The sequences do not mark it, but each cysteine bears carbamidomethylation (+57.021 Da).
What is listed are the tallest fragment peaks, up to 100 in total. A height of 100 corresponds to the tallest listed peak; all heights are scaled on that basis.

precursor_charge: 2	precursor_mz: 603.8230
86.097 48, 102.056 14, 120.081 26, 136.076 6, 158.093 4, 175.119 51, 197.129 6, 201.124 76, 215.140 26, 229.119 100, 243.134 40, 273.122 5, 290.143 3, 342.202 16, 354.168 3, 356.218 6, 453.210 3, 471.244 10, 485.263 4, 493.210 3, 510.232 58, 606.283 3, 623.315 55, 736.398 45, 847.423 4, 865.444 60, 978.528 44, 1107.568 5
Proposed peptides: {"VEIEILGYDR": "near certain"}
Modifications: none
Molecular formula: C54H87N13O18
Cleavages seen: 9 of 9
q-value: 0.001
Peptide ends: one end was not made by the enzyme
Order taken from the database: none
Annotated peaks: 229.119 (b2) | 201.124 (a2) | 865.444 (y7) | 510.232 (y4) | 623.315 (y5) | 175.119 (y1) | 86.097 (immonium L/I) | 736.398 (y6) | 978.528 (y8) | 243.134 (internal EI) | 215.140 (internal EI-CO) | 342.202 (b3) | 102.056 (immonium E) | 471.244 (b4) | 136.076 (immonium Y) | 356.218 (internal IEI) | 273.122 (y2-NH3) | 1107.568 (y9) | 158.093 (y1-NH3) | 485.263 (internal EIEI) | 453.210 (y3) | 606.283 (y5-NH3) | 290.143 (y2) | 493.210 (y4-NH3)

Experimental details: Digestion protease: trypsin. Fragmentation method: HCD.